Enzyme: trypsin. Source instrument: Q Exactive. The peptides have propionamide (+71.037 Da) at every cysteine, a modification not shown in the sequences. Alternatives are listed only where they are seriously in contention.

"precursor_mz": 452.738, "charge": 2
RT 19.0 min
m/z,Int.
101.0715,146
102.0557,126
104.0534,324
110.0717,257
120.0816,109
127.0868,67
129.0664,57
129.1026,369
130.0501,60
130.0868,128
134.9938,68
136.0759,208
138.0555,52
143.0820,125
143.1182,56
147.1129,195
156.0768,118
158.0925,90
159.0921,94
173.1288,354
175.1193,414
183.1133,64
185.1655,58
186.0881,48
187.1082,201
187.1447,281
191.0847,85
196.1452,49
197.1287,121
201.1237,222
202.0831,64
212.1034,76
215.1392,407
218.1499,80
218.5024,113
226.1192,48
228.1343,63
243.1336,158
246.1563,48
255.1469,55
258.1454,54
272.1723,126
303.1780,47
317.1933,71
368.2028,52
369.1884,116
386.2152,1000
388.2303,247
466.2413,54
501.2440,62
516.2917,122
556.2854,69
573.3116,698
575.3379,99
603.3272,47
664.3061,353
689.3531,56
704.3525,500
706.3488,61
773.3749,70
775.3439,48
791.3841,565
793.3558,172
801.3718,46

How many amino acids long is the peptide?
Peptide length = 9 residues.

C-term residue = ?
That is arginine (R).

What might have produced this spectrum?
LSMGQAAAR (prob. 99%)

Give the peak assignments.
m/z 175.1193: y1
m/z 246.1563: y2
m/z 317.1933: y3
m/z 388.2303: y4
m/z 516.2917: y5
m/z 573.3116: y6
m/z 704.3525: y7
m/z 791.3841: y8
m/z 201.1237: b2
m/z 158.0925: y1-NH3
m/z 556.2854: y6-NH3
m/z 773.3749: y8-H2O
m/z 183.1133: b2-H2O
m/z 173.1288: a2
m/z 101.0715: immonium Q
m/z 104.0534: immonium M

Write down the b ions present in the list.
b2.

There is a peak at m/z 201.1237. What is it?
That peak, m/z 201.1237, is b2: the first 2 residues (LS), charge 1+.